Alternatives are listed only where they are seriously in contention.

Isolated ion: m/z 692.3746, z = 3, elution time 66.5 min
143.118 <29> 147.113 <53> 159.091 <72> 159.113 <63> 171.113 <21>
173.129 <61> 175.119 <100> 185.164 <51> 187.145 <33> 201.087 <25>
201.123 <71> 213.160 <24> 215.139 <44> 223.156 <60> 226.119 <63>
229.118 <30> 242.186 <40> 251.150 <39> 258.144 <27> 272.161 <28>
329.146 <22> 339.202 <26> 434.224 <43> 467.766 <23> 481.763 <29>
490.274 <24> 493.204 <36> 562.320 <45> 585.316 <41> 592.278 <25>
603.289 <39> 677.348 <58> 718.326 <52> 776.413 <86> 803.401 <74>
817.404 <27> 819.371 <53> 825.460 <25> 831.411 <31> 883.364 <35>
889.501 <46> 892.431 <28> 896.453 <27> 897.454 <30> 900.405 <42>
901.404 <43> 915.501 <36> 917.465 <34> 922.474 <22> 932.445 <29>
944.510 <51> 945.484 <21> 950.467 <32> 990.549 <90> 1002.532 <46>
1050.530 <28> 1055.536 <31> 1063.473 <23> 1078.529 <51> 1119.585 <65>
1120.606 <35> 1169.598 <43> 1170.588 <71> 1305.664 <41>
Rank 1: LKSLAEQWETLVDKSAEK, probability 99%
Molecular formula: C92H151N23O31 | Calculated monoisotopic mass: 2074.0946 Da | Share of listed intensity explained: 30% | Bond coverage: 11 of 17 | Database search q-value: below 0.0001 | Neutral mass: 2074.102 Da | Residues the ladder does not order: L1-K2, S3-L4, A5-Q7, S15-E17
Labelled peaks: 147.113 y1, 159.091 imm(W), 242.186 b2, 258.144 y2-H2O, 272.161 int. SLA, 329.146 int. AEQ, 434.224 y4, 562.320 y5, 677.348 y6, 776.413 y7, 817.404 y14++, 889.501 y8, 917.465 y16++, 990.549 y9, 1119.585 y10, 1169.598 b10-NH3, 1305.664 y11

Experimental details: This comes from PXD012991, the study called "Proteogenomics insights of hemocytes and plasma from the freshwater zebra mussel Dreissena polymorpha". Source organism: Dreissena polymorpha. The digest was prepared with trypsin. The measurements were made on Q Exactive.